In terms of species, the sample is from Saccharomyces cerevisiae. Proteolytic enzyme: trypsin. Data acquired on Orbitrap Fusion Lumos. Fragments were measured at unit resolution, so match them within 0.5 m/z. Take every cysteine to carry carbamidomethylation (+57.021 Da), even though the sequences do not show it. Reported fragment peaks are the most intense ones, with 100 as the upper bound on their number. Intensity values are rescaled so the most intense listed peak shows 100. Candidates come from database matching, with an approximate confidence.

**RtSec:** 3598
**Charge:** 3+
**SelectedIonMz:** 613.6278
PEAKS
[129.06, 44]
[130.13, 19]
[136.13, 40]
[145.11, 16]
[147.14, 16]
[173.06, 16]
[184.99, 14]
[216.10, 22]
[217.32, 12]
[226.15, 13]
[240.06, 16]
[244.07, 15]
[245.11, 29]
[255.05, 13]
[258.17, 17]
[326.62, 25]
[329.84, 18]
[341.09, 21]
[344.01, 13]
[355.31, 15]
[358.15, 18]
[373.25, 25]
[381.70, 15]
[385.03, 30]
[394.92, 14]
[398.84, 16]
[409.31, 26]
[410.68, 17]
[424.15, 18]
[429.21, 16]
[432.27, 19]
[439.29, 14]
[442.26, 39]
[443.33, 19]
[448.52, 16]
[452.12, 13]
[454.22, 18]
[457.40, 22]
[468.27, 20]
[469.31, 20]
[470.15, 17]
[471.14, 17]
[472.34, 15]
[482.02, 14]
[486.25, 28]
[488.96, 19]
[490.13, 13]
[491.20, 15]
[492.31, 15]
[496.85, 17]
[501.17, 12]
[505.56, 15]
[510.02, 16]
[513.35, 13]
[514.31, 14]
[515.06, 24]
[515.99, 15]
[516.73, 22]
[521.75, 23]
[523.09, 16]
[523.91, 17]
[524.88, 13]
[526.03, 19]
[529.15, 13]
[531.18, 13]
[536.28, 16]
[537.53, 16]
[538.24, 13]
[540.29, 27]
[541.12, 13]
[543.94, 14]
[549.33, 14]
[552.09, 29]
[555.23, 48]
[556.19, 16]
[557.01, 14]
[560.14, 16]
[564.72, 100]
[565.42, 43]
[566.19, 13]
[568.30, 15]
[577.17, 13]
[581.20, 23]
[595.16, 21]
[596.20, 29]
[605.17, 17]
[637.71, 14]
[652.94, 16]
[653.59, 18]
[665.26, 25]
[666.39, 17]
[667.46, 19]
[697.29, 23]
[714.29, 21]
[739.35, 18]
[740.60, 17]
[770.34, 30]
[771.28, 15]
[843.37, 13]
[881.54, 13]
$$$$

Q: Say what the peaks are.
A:
* 147.14 = y1
* 373.25 = y3
* 540.29 = y4
* 385.03 = b3
* 714.29 = b6
* 843.37 = b7
* 442.26 = y4-H3PO4
* 555.23 = y5-H3PO4
* 129.06 = y1-H2O or b2 2+
* 486.25 = b4 or b8 2+
* 541.12 = y4 iso1
* 556.19 = y5-H3PO4 iso1

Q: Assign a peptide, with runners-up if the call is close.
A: KQQTIDEQSQIS[Phospho]PEK (very high)

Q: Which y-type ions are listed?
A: y1, y3 and y4.